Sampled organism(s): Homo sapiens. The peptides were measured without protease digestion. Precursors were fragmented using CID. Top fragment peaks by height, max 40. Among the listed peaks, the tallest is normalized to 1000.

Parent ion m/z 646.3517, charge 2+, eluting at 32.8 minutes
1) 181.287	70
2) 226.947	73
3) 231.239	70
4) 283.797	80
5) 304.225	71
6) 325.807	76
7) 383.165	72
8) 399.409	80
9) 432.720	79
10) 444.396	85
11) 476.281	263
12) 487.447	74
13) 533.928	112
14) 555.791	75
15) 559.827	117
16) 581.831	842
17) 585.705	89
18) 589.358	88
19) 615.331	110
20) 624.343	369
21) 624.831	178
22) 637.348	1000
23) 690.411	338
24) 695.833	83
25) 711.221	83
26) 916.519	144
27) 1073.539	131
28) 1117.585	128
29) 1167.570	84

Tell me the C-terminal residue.
Arginine, i.e. R.

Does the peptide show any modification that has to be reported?
No, there is none to report.

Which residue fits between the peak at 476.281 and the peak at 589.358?
The separation is 113.077, consistent with leucine or isoleucine (L/I) at residue mass 113.084.

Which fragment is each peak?
637.35 is prec-H2O^2; 581.83 is y10^2; 690.41 is y6; 476.28 is y4; 916.52 is y8-NH3; 1117.59 is b10; 589.36 is y5

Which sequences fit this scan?
ETQSRTITVTR
Confidence in the match: 99%

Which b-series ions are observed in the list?
b10.

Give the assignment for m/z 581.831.
The ion y10^2 gives the peak at m/z 581.831; it corresponds to the last 10 residues (TQSRTITVTR), charge 2+.

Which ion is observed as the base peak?
m/z 637.348 is due to prec-H2O^2, that is, the whole peptide after loss of water.